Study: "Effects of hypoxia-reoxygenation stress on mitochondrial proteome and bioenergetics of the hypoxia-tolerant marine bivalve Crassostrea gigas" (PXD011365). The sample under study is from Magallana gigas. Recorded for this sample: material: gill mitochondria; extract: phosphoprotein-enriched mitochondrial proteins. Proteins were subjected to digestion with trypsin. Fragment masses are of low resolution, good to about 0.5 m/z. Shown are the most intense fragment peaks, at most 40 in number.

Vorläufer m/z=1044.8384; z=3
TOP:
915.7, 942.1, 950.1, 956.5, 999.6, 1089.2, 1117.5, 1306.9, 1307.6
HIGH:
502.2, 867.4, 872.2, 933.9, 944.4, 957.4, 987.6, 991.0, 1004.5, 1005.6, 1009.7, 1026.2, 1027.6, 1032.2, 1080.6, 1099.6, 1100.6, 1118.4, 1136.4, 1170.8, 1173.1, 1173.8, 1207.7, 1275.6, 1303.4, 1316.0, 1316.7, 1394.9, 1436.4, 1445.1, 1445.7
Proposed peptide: SGFPIPEDIPFEDLSNASVIDTSNANGTPK [tentative]
Observed mass: 3131.493 Da
Ions assigned: y10 = 1004.5 | y11 +I = 1117.5 | y21^2+ = 1089.2 | y25^2+ = 1316.0 | b5 = 502.2 | b9 = 956.5 | b17^2+ = 915.7 | b22^2+ = 1173.1 | b27^2+ = 1394.9 | b28^2+ +T = 1445.1 | y11-18 = 1099.6 | b18-18^2+ = 950.1 | b19-18^2+ = 999.6 | b23-18^2+ = 1207.7 | b28-18^2+ = 1436.4 | b9 13C = 957.4 | y10 13C = 1005.6 | y11-18 13C = 1100.6 | y11 13C = 1118.4